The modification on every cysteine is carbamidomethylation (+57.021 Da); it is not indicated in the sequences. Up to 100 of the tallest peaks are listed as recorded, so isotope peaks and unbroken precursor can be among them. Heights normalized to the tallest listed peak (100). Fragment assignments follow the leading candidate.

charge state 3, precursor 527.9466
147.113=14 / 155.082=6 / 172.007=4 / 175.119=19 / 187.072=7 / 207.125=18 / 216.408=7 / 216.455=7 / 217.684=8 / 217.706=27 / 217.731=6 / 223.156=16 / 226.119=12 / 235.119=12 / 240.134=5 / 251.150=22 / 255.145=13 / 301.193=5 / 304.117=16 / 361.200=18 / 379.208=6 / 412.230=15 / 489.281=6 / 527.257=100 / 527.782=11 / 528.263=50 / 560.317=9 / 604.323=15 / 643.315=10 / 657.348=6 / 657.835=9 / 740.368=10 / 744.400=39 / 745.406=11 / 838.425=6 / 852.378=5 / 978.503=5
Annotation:
  744.40 y(8)
  251.15 b(2)
  175.12 y(1)
  207.13 internal PH-CO
  361.20 b(3)-H2O
  223.16 a(2)
  604.32 b(5)
  226.12 internal QP
  235.12 internal PH
  745.41 y(8) iso1
  657.84 y(13)-NH3++
  560.32 y(6)
  379.21 b(3)
  838.43 b(7)
  657.35 y(13)-H2O++
  489.28 y(5)
  978.50 y(10)
Hits:
#1 HLQPQPHPSASGGIR (0.99)
Monoisotopic mass: 1580.8172 Da
Precursor mass error: +0.5 ppm
Protein's organism: Bos taurus
Precursor neutral mass: 1580.818 Da
Order not shown by the fragments: H1-L2, P4-Q5, P6-H7, P8-S9, S11-I14

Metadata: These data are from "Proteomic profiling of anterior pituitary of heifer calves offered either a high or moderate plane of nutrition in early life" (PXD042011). Species sampled: Bos taurus. Conditions of this sample: material: anterior pituitary; time: 21 weeks of age. The proteins underwent trypsin digestion. The spectra come from Q Exactive HF, and fragmentation was by HCD.